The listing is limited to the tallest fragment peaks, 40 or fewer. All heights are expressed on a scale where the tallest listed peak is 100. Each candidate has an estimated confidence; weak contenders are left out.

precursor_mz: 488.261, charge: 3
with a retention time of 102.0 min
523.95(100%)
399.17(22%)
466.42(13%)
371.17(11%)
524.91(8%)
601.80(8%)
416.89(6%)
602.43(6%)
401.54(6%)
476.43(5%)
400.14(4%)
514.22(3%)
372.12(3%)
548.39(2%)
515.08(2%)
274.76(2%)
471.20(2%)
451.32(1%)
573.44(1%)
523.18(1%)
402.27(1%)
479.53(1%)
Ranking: {"EMGVDVHFPK(tmtpro)": 0.99}
Modifications: a TMTpro tag on K10
Chemical formula: C60[13C]7H104N14[15N]2O18S
Monoisotopic mass: 1461.7611 Da
Bonds covered: 4 of 9
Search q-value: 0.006
Measured neutral mass: 1461.761 Da
Marked peaks:
548.39  y(2)
466.42  y(5)^2
523.95  y(6)^2
601.80  y(8)^2
399.17  b(4)-H2O
514.22  b(5)-H2O
400.14  b(4)-H2O 13C

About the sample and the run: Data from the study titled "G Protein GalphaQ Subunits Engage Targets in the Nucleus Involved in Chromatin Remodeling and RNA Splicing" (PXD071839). The origin of the sample is Homo sapiens. The sample: strain: HEK293A; material: cells; extract: streptavidin pulldown of biotinylated proteins; multiplexed conditions: Galphaq(Q209L)-TurboID, Galphaq(wild type)-TurboID, TurboID-CaaX control. Cleaved with trypsin. Mass spectrometer Orbitrap Fusion, fragmentation CID. Fragments were measured at unit resolution, so match them within 0.5 m/z.